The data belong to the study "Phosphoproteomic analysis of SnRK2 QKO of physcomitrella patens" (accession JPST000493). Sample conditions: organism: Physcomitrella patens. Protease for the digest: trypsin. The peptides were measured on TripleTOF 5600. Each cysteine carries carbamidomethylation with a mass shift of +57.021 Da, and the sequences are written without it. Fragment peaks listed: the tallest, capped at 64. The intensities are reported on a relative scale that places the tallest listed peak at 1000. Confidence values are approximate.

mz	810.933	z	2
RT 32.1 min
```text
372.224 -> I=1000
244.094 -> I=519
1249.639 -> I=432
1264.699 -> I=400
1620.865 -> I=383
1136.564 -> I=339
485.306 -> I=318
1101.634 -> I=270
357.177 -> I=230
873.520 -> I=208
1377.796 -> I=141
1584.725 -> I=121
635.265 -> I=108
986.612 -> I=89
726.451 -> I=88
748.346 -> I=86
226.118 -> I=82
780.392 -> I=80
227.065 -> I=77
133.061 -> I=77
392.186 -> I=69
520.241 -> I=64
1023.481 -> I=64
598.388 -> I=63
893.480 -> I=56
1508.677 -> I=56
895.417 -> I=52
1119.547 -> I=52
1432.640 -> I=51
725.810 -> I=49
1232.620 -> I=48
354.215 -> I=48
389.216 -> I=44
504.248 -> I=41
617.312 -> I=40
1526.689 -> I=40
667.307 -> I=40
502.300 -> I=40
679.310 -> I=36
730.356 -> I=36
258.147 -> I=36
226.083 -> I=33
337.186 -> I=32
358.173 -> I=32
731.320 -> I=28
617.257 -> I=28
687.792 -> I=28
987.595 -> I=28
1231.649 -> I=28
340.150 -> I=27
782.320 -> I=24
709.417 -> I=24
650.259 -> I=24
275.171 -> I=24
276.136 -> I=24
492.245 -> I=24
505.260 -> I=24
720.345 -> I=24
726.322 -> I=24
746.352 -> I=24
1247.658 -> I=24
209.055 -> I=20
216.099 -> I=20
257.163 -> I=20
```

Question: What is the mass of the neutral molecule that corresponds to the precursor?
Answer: A neutral mass of 1619.851 Da follows from (m/z − 1.00728) × 2.

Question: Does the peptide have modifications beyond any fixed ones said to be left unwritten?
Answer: No, none.

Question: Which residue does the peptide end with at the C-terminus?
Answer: Lysine (K).

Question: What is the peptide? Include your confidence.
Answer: DQIYDIFQLLPQK (99%)

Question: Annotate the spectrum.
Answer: a2 216.099 | b2-H2O 226.083 | int PQ 226.118 | b2-NH3 227.065 | b2 244.094 | y2-H2O 257.163 | y2-NH3 258.147 | y2 275.171 | int FQ 276.136 | b3-NH3 340.150 | y3-H2O 354.215 | b3 357.177 | y3 372.224 | int IFQ 389.216 | y4 485.306 | a4 492.245 | int IFQL 502.300 | int DIFQ 504.248 | b4 520.241 | y5 598.388 | b5-H2O 617.257 | b5 635.265 | y6-NH3 709.417 | y6 726.451 | b6-NH3 731.320 | b6 748.346 | y7 873.520 | b7 895.417 | y8 986.612 | b8 1023.481 | y9 1101.634 | b9-NH3 1119.547 | b9 1136.564 | b10-H2O 1231.649 | b10-NH3 1232.620 | y10-NH3 1247.658 | b10 1249.639 | y10 1264.699 | y11 1377.796 | parent 1620.865

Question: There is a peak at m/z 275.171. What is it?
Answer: The peak at m/z 275.171 belongs to y2, i.e. the last 2 residues (QK), charge 1+.

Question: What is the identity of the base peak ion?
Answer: The ion y3 gives the peak at m/z 372.224; it corresponds to the last 3 residues (PQK), charge 1+.